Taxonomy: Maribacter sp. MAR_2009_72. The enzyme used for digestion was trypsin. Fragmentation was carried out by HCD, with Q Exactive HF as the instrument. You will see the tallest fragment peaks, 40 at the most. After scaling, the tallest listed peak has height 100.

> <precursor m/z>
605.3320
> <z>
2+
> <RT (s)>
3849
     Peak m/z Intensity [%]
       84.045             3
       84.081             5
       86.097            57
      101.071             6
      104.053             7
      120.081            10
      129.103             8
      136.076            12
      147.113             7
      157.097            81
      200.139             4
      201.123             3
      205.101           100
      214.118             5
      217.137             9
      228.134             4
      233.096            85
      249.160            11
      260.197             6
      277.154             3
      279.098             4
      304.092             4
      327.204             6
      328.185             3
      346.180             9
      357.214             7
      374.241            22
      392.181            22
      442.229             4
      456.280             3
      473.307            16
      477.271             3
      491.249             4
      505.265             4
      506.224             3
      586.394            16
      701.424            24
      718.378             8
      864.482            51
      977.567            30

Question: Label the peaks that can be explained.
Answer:
| m/z | ion |
|---|---|
| 84.081 | imm. K-NH3 |
| 86.097 | imm. L/I |
| 104.053 | imm. M |
| 129.103 | y1-H2O |
| 136.076 | imm. Y |
| 147.113 | y1 |
| 200.139 | internal NL-CO |
| 205.101 | a2 |
| 214.118 | internal VN |
| 228.134 | internal NL |
| 233.096 | b2 |
| 249.160 | internal IY-CO |
| 260.197 | y2 |
| 277.154 | internal IY |
| 279.098 | internal YD |
| 327.204 | internal IVN |
| 328.185 | internal DIV |
| 346.180 | b3 |
| 357.214 | y3-NH3 |
| 374.241 | y3 |
| 392.181 | internal IYD |
| 442.229 | internal DIVN |
| 456.280 | y4-NH3 |
| 473.307 | y4 |
| 491.249 | internal YDIV |
| 505.265 | internal IYDI |
| 586.394 | y5 |
| 701.424 | y6 |
| 864.482 | y7 |
| 977.567 | y8 |

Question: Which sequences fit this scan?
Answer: TMIYDIVNLK
P(correct): 0.99

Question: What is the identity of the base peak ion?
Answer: m/z 205.101 represents a2, namely the first 2 residues (TM), charge 1+, minus CO.

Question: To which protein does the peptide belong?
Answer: Glycerol kinase (glpK, A0ABY0UYP2, Maribacter dokdonensis), residues 189 to 198.

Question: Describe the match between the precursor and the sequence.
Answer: We calculate m/z 605.3310, so the error is +1.6 ppm.

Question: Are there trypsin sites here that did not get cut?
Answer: The peptide contains none.